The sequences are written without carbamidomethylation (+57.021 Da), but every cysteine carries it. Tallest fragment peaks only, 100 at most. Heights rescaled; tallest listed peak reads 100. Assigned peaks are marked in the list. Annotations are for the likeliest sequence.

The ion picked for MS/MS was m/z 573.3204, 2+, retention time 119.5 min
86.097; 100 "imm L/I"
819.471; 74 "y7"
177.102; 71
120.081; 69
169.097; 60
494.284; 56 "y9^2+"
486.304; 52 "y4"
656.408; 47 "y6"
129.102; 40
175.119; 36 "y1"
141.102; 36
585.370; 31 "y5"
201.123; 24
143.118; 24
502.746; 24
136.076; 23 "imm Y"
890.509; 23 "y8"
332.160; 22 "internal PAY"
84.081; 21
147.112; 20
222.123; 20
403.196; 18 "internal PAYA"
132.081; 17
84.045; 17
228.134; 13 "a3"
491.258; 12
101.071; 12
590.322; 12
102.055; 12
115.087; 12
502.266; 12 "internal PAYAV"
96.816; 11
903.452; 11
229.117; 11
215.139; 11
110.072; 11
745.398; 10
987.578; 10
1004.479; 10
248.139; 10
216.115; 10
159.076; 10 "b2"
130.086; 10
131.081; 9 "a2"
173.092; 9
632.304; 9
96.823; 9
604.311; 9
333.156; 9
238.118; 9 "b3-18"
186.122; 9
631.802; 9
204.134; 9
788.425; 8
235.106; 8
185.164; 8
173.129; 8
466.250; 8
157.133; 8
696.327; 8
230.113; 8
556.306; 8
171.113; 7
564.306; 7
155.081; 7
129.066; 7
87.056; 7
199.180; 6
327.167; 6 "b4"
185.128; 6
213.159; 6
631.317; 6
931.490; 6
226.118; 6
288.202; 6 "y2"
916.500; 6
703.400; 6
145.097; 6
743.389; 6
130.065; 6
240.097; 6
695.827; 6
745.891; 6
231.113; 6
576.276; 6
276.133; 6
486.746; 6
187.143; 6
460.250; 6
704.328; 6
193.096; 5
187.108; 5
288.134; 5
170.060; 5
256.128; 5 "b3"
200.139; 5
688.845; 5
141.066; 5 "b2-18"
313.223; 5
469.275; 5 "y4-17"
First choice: GTPAYAVPTLR (prob. 0.99)
Mods: none | Theoretical neutral mass: 1144.6241 Da | Share of listed intensity explained: 37% | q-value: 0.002 | Observed mass: 1144.626 Da | Cleavage: one end was not made by the enzyme

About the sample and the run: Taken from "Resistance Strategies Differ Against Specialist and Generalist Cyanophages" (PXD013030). Sample conditions: organism: Synechococcus; treatment: cyanophage infection. Cleavage enzyme: trypsin. How were the spectra acquired? On Q Exactive, using HCD.